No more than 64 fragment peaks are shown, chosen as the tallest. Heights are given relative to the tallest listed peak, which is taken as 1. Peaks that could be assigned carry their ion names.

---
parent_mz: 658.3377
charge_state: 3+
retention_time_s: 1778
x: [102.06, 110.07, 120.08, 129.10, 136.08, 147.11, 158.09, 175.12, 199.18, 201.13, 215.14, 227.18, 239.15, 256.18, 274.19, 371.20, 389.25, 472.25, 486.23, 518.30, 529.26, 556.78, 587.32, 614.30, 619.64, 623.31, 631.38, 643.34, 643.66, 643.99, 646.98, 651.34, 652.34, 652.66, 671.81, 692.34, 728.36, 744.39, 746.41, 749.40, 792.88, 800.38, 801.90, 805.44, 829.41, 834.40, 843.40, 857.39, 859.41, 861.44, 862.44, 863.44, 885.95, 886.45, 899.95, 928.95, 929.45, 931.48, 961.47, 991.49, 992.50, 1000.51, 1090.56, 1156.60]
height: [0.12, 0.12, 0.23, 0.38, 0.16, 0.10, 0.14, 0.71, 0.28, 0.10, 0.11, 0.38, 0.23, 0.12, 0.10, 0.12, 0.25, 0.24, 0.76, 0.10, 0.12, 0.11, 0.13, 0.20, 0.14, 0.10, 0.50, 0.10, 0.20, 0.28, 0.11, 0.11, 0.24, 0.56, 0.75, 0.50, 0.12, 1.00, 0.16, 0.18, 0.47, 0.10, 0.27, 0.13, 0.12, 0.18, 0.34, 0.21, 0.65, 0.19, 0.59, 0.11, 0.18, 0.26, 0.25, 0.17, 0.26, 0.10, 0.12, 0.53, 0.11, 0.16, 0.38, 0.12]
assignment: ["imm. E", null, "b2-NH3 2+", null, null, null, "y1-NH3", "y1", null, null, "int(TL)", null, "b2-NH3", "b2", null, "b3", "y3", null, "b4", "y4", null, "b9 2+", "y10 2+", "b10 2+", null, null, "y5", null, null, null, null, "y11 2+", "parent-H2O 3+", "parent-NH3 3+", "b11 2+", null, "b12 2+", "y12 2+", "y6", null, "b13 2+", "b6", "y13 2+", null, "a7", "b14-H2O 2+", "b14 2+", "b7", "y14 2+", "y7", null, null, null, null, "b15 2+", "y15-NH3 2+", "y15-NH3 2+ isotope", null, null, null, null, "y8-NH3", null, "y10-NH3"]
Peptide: VRDDWQGVRDDLETLR 99%
Elemental formula: C83H133N27O29; Calculated monoisotopic mass: 1971.9763 Da; Mass error: +7.6 ppm; Protein's organism: Nitratidesulfovibrio vulgaris; Measured neutral mass: 1971.991 Da; Order taken from the database: V1-R2, V8-R9

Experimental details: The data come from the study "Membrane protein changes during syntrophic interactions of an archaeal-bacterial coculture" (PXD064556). Species listed for the study: Nitratidesulfovibrio vulgaris str. Hildenborough and Methanococcus maripaludis S2. Sample details: material: whole cells; medium: CCMA medium, anaerobic, 37 °C; time: stationary phase. For digestion, trypsin was used. For these measurements the instrument was Orbitrap Exploris 480 and fragmentation was done by HCD.